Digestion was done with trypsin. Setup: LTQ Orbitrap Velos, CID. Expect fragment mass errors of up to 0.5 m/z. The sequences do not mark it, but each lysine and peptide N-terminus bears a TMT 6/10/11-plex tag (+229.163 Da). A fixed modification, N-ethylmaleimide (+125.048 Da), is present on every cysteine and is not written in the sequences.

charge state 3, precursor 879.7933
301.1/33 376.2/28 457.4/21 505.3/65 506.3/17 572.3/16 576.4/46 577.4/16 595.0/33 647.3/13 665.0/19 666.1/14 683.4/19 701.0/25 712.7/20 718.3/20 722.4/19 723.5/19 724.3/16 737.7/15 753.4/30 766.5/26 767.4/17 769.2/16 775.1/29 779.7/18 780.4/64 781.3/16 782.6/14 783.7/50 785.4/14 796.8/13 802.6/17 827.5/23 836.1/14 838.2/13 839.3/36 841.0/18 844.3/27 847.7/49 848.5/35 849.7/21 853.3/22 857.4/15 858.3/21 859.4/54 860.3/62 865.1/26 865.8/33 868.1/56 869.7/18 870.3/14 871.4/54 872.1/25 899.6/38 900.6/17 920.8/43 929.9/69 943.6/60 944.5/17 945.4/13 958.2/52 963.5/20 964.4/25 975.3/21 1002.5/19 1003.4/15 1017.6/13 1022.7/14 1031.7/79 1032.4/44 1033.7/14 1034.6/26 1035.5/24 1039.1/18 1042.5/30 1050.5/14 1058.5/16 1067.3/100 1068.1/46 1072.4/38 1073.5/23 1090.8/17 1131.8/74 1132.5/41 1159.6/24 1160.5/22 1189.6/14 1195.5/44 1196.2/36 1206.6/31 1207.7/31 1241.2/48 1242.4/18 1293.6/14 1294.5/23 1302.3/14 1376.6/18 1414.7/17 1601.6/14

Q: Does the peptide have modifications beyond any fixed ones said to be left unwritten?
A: No, there is none to report.

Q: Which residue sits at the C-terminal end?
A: K (lysine).

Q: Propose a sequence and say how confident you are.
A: APNGPSPIATASGQSEYGFAEK
Estimated probability: 0.99

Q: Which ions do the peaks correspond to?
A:
| m/z | ion |
|---|---|
| 301.1 | b1 |
| 376.2 | y1 |
| 505.3 | y2 |
| 506.3 | y2 13C |
| 576.4 | y3 |
| 577.4 | y3 13C |
| 595.0 | b11-H2O++ |
| 647.3 | b12++ |
| 723.5 | y4 |
| 753.4 | b6 |
| 780.4 | y5 |
| 781.3 | y5 13C |
| 783.7 | b15++ |
| 802.6 | y13++ |
| 838.2 | y14++ |
| 929.9 | b17++ |
| 943.6 | y6 |
| 944.5 | y6 13C |
| 958.2 | b18++ |
| 963.5 | b8 |
| 1017.6 | b9-NH3 |
| 1022.7 | b19-H2O++ |
| 1031.7 | b19++ |
| 1034.6 | b9 |
| 1067.3 | b20++ |
| 1072.4 | y7 |
| 1073.5 | y7 13C |
| 1131.8 | b21++ |
| 1159.6 | y8 |
| 1206.6 | b11 |
| 1293.6 | b12 |

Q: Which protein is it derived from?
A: Bridge-like lipid transfer protein family member 3B (Bltp3b, A2RSJ4), residues 99 to 120.

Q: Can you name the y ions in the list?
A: y1, y2, y3, y4, y5, y6, y7, y8, y13 and y14.

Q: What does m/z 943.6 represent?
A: m/z 943.6 is assigned as y6, that is, the last 6 residues (YGFAEK), charge 1+.